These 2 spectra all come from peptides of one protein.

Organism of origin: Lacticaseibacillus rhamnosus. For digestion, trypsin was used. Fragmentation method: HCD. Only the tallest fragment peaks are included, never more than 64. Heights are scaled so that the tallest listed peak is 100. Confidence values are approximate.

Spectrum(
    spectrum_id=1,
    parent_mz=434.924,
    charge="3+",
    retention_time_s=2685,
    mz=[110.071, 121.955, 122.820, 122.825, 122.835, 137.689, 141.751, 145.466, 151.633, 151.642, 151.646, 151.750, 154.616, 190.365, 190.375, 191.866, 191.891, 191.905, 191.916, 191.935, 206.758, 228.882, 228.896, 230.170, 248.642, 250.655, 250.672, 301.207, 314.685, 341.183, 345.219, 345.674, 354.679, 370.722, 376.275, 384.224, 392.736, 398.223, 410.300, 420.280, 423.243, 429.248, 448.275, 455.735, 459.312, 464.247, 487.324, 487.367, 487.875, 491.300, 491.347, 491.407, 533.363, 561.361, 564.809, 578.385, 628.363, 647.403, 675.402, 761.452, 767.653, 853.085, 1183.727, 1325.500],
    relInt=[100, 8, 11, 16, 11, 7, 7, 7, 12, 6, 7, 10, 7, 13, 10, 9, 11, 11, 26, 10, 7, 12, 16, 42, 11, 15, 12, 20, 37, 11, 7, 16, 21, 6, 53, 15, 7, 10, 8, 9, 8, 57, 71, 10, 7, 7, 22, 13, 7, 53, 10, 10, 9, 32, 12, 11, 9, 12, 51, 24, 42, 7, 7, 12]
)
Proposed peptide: (+229.16)-AFINHDK(+229.16)
Reliability: very strong
Assigned peaks:
376.275	y1
491.300	y2
628.363	y3
314.685	y3²⁺
301.207	b1
448.275	b2
561.361	b3
675.402	b4
464.247	b6²⁺
398.223	b5-NH3²⁺
455.735	b6-NH3²⁺
420.280	a2
533.363	a3
647.403	a4
429.248	prec-NH3³⁺
110.071	imm(H)
230.170	whole tag

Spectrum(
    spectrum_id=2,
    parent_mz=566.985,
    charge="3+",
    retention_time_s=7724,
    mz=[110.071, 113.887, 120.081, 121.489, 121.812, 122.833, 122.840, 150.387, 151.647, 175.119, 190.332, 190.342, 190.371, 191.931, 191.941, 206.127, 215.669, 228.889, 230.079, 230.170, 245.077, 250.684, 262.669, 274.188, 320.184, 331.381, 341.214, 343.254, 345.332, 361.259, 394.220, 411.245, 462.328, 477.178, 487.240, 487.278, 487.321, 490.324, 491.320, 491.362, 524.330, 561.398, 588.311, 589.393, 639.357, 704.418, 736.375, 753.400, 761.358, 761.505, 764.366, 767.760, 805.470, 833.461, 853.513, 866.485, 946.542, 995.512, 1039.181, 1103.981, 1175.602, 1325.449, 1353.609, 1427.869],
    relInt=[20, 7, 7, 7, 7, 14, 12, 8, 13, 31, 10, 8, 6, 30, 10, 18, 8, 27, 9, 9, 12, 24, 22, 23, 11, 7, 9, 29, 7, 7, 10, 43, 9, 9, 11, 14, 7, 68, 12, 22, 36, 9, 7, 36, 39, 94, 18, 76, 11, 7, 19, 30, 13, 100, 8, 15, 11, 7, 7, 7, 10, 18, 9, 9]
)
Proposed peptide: (+229.16)-LFVDELNDLHVR
Reliability: very strong
Assigned peaks:
175.119	y1
274.188	y2
411.245	y3
206.127	y3²⁺
524.330	y4
262.669	y4²⁺
639.357	y5
320.184	y5²⁺
753.400	y6
866.485	y7
343.254	b1
490.324	b2
589.393	b3
704.418	b4
833.461	b5
946.542	b6
394.220	y3-NH3
736.375	y6-NH3
462.328	a2
561.398	a3
805.470	a5
230.079	internal ND
245.077	internal DE
110.071	imm(H)
120.081	imm(F)
230.170	whole tag

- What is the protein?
  Phosphate-specific transport system accessory protein PhoU (phoU, A0A2A5L6U2).

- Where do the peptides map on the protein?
  LFVDELNDLHVR (4-15), AFINHDK (33-39).

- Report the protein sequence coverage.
  They cover 19 of 225 residues (8%).